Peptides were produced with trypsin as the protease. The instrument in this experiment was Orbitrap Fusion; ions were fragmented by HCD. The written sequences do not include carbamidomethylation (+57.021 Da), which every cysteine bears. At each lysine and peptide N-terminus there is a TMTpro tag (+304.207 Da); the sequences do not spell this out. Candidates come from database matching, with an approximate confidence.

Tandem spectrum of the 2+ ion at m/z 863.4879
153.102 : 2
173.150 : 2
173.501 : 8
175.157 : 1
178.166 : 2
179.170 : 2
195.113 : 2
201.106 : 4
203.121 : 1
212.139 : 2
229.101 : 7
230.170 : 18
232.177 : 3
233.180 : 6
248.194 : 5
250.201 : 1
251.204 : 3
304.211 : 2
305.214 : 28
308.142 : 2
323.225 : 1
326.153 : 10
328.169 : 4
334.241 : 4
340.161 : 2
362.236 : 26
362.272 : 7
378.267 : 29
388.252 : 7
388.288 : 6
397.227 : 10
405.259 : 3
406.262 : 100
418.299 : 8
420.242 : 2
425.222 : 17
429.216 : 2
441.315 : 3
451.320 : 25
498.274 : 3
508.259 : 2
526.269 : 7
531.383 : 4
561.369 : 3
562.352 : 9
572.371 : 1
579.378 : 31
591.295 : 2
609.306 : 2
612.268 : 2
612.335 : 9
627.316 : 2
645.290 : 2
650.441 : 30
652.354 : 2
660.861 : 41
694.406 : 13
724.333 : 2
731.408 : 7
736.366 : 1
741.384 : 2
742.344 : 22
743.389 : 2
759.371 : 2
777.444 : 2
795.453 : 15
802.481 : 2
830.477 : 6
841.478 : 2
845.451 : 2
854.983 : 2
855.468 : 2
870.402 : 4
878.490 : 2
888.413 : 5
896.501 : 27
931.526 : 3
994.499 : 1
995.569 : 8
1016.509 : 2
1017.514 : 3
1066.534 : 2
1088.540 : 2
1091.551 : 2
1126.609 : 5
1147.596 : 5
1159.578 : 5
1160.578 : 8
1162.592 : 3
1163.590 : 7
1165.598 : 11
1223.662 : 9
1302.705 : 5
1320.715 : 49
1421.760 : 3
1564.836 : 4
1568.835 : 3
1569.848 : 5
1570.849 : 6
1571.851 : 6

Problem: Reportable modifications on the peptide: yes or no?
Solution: No, nothing to report.

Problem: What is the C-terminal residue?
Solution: Lysine (K).

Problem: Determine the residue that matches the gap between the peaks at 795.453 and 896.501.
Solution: The observed gap, 101.048, agrees with the residue mass of threonine (T), 101.048.

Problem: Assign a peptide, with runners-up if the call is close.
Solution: TPPMVTTDQK
Match probability: 99%

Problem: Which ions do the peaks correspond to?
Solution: [(195.113, "int PP"), (201.106, "int PM-CO"), (229.101, "int PM"), (305.214, "whole tag"), (326.153, "int PPM"), (328.169, "int PMV"), (378.267, "a1+"), (406.262, "b1+"), (425.222, "int PPMV"), (429.216, "int PMVT"), (451.320, "y1+"), (526.269, "int PPMVT"), (561.369, "y2-H2O+"), (562.352, "y2-NH3+"), (572.371, "a3+"), (579.378, "y2+"), (612.335, "y8++"), (627.316, "int PPMVTT"), (645.290, "int PMVTTD"), (652.354, "y9-NH3++"), (660.861, "y9++"), (694.406, "y3+"), (731.408, "b4+"), (777.444, "y4-H2O+"), (795.453, "y4+"), (802.481, "a5+"), (830.477, "b5+"), (854.983, "precursor-NH3++"), (878.490, "y5-H2O+"), (896.501, "y5+"), (931.526, "b6+"), (995.569, "y6+"), (1126.609, "y7+"), (1147.596, "b8+"), (1223.662, "y8+"), (1302.705, "y9-H2O+"), (1320.715, "y9+")]

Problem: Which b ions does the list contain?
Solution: b1, b4, b5, b6 and b8.